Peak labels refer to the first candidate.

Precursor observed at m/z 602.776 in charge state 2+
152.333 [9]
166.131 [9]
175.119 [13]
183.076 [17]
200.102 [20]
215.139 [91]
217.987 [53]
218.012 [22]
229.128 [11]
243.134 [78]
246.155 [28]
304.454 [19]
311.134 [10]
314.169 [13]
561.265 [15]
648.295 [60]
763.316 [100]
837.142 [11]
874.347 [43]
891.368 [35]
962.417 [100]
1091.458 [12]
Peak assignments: y1 175.119; y2 246.155; y5 561.265; y6 648.295; y7 763.316; y8 891.368; y9 962.417; y10 1091.458; b2 243.134; b3 314.169; y2-NH3 229.128; y8-NH3 874.347; a2 215.139; internal AQ 200.102
Proposed peptide: LEAQDSGEEAR
Conf.: 99%
Other possibilities: -
Monoisotopic mass: 1203.5368 Da
Backbone bonds with an ion: 8 of 10
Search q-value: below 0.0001
Organism: Homo sapiens

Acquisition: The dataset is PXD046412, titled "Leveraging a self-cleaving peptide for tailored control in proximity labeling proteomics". Species: Homo sapiens. The sample: material: cells; extract: streptavidin pull-down of biotinylated proteins. Protein digestion was performed with trypsin. Source instrument: Q Exactive HF. Multiply charged fragments may be listed at their singly charged m/z, since the data were charge-deconvoluted.